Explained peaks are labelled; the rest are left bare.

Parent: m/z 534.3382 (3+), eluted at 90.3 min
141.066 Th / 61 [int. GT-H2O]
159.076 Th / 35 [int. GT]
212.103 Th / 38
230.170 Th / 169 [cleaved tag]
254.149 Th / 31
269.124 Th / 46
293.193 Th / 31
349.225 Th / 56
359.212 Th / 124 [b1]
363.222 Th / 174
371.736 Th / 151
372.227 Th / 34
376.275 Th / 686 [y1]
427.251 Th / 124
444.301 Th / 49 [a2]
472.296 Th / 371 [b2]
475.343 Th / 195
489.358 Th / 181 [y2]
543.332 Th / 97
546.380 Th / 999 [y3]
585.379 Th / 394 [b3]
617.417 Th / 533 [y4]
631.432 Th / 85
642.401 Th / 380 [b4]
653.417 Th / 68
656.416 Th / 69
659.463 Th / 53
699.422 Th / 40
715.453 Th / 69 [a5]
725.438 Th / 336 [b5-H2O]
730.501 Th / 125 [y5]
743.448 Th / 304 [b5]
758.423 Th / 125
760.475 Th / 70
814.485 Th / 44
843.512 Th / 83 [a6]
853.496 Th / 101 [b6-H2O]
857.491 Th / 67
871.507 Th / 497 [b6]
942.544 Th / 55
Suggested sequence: (tmt)-EILGTQLAGIK(tmt) (99%)
PTMs: a TMT 6/10/11-plex tag on the N-terminus and a TMT 6/10/11-plex tag on K11
Calculated mass: 1599.9965 Da
Precursor error: -2.4 ppm
Bonds covered: 10 of 10
Protein: 2-amino-3-ketobutyrate coenzyme A ligase, mitochondrial (Gcat, Q9VTN9)
Protein positions: 28-38
Taxon: Drosophila melanogaster
Measured neutral mass: 1599.993 Da
Residues the ladder does not order: none

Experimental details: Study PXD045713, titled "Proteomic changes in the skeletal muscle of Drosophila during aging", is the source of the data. Sample from Drosophila melanogaster. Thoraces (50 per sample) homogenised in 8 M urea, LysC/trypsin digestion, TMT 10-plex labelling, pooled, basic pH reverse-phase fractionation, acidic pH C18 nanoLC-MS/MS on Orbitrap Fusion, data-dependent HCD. Sample conditions: run type: fraction series; strain: w1118; material: thorax (skeletal muscle), male; mixed conditions: age 1 week and 8 weeks; fraction: 3. Cleavage enzyme: trypsin. The instrument in this experiment was Orbitrap Fusion; ions were fragmented by HCD.